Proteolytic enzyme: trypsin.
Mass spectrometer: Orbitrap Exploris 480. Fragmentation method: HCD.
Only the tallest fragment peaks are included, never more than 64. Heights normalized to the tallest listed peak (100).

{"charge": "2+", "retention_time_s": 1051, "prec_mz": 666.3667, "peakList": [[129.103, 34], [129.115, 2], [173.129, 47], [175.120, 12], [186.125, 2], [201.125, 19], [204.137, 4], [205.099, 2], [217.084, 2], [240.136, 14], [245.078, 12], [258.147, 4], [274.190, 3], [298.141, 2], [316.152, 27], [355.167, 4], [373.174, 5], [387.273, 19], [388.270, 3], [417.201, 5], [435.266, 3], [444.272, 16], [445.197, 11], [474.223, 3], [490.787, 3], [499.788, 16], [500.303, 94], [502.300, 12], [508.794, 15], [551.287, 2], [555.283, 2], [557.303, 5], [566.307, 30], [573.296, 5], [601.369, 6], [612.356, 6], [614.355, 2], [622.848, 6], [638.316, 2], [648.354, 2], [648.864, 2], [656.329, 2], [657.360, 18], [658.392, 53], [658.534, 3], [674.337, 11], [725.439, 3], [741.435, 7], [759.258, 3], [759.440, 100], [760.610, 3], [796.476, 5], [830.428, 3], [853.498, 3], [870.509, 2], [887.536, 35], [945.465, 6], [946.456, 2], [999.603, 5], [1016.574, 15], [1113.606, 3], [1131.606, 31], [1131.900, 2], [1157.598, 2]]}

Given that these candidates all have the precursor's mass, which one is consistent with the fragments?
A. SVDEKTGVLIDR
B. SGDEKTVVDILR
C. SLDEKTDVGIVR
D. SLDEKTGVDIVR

Choice D (SLDEKTGVDIVR). Matched b and y ions stand at 3 for A, 3 for B, 19 for C and 21 for D.

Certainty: 0.99
Identified fragments:
* 129.12 = Imm-R
* 173.13 = a2+
* 175.12 = y1+
* 201.13 = b2+
* 217.08 = internal DE-CO
* 240.14 = internal EK-H2O
* 245.08 = internal DE
* 258.15 = internal EK
* 274.19 = y2+
* 298.14 = b3-H2O+
* 316.15 = b3+
* 373.17 = internal DEK
* 387.27 = y3+
* 417.20 = a4+
* 435.27 = y8-H2O++
* 444.27 = y8++
* 445.20 = b4+
* 474.22 = internal DEKT
* 499.79 = y9-H2O++
* 502.30 = y4+
* 508.79 = y9++
* 555.28 = b5-H2O+
* 557.30 = y10-H2O++
* 566.31 = y10++
* 573.30 = b5+
* 601.37 = y5+
* 622.85 = y11++
* 656.33 = b6-H2O+
* 657.36 = prec-H2O++
* 658.39 = y6+
* 674.34 = b6+
* 741.44 = y7-H2O+
* 759.44 = y7+
* 830.43 = b8+
* 870.51 = y8-NH3+
* 887.54 = y8+
* 945.47 = b9+
* 1016.57 = y9+
* 1113.61 = y10-H2O+
* 1131.61 = y10+